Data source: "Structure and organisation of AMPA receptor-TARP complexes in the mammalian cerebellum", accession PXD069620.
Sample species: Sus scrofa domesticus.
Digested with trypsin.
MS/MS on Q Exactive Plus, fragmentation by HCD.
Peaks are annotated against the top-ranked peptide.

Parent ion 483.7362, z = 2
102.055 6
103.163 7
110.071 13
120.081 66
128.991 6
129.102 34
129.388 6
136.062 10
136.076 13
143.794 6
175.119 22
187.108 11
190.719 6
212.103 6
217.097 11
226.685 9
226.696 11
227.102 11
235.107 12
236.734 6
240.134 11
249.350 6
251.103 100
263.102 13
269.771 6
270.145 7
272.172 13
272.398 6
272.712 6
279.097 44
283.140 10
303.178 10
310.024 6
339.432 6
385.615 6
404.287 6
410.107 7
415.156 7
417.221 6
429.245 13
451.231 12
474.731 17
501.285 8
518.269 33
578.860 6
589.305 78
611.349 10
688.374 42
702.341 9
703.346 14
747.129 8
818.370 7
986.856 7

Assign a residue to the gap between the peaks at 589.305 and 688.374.
The interval measures 99.069 and matches valine (V), residue mass 99.068.

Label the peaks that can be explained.
175.119 (y1), 303.178 (y2), 417.221 (y3), 518.269 (y4), 589.305 (y5), 688.374 (y6), 279.097 (b2), 251.103 (a2), 474.731 (precursor-H2O++), 136.076 (imm. Y)

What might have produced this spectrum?
DYVATNQR (99%)